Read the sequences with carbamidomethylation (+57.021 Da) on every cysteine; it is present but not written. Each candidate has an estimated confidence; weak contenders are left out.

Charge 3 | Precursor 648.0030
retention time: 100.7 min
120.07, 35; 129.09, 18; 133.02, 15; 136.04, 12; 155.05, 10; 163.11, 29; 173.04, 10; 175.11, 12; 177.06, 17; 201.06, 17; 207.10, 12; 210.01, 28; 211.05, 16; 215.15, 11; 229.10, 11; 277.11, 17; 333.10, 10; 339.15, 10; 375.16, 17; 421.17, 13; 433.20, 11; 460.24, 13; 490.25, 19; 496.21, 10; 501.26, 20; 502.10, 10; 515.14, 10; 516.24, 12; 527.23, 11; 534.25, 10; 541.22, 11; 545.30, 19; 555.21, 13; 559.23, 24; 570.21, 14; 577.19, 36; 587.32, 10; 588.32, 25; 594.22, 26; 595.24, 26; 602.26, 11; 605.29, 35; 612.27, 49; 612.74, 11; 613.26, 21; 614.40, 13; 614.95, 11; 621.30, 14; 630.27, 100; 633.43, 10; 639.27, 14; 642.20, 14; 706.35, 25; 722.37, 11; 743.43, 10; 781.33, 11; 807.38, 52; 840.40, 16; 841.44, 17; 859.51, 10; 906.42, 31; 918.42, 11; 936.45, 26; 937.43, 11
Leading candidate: [Carbamyl]-KLFIGGLSFETTDDSLR
Estimated probability: 40%
Measured neutral mass: 1940.987 Da
Fragment annotation: y1 (175.11); y3 (375.16); y4 (490.25); y5 (605.29); y6 (706.35); y7 (807.38); y8 (936.45); b4 (545.30); b8 (859.51); y5-H2O (587.32); b8-H2O (841.44); imm F (120.07); y8 iso1 (937.43)

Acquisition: The biological source of the sample is Homo sapiens. The protein sample was treated with trypsin for digestion. Measured on Orbitrap Fusion Lumos (HCD). Low-resolution MS/MS; allow 0.5 m/z on fragment masses.